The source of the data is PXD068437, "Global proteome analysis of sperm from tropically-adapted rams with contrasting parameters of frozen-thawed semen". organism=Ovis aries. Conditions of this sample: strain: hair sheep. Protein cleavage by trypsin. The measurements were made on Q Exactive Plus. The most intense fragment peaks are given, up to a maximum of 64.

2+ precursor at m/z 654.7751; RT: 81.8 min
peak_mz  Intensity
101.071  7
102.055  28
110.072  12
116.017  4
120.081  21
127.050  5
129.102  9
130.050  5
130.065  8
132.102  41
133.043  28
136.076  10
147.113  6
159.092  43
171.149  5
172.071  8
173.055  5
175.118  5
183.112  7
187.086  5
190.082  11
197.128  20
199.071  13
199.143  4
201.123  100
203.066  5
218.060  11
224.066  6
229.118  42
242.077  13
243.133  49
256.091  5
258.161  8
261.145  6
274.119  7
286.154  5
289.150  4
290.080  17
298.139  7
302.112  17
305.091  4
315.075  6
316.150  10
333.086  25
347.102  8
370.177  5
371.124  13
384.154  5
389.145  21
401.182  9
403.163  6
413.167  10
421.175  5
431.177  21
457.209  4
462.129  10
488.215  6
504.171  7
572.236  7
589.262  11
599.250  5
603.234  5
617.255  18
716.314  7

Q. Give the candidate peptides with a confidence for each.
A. DLSDWVDGC[Carbamidomethyl]EL
Estimated probability: 99%

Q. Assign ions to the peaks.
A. 201.123: a2; 243.133: y2-H2O; 159.092: immonium W; 229.118: b2; 132.102: y1; 133.043: immonium C(cam); 102.055: immonium E; 333.086: int(DGC[Carbamidomethyl]); 389.145: int(SDW); 431.177: b4; 617.255: b5; 302.112: int(DW); 290.080: int(C[Carbamidomethyl]E); 589.262: a5; 218.060: int(GC[Carbamidomethyl]); 316.150: b3; 462.129: int(DGC[Carbamidomethyl]E); 413.167: b4-H2O; 401.182: int(DWV); 347.102: int(GC[Carbamidomethyl]E); 258.161: int(WV-CO); 298.139: b3-H2O; 274.119: int(DW-CO); 488.215: int(SDWV); 403.163: y3-H2O; 261.145: y2; 203.066: int(SD); 173.055: int(DG); 599.250: b5-H2O; 286.154: int(WV); 421.175: y3

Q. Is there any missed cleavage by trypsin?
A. No.

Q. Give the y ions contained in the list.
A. y1, y2 and y3.